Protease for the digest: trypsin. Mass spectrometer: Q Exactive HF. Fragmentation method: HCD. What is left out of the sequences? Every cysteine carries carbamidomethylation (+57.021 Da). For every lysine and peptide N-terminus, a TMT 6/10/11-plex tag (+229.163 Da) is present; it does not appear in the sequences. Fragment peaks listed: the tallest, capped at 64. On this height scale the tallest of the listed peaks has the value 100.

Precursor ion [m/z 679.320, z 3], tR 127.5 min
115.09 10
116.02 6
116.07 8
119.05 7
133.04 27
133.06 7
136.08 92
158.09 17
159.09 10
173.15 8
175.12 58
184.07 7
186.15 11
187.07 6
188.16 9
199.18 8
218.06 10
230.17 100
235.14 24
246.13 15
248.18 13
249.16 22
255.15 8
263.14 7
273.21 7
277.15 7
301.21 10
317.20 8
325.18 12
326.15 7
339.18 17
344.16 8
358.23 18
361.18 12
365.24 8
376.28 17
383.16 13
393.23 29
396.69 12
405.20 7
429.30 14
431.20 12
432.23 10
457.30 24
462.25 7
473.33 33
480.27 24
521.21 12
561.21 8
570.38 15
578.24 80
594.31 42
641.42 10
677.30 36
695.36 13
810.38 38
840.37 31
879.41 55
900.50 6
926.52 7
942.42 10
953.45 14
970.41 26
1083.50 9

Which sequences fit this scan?
  YSNTDCIIYVGCGER - secure

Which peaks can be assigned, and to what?
immonium C(cam) at 133.04, immonium Y at 136.08, y1-NH3 at 158.09, y1 at 175.12, internal-GE at 187.07, internal-GC at 218.06, cleaved tag at 230.17, internal-YV-CO at 235.14, internal-IY-CO at 249.16, internal-YV at 263.14, internal-IY at 277.15, y3-NH3 at 344.16, y3 at 361.18, a1 at 365.24, b1 at 393.23, b2-H2O at 462.25, b2 at 480.27, y4 at 521.21, y5-NH3 at 561.21, y5 at 578.24, b3 at 594.31, y6 at 677.30, b4 at 695.36, b5 at 810.38, y7 at 840.37, a6 at 942.42, y8 at 953.45, b6 at 970.41, b7 at 1083.50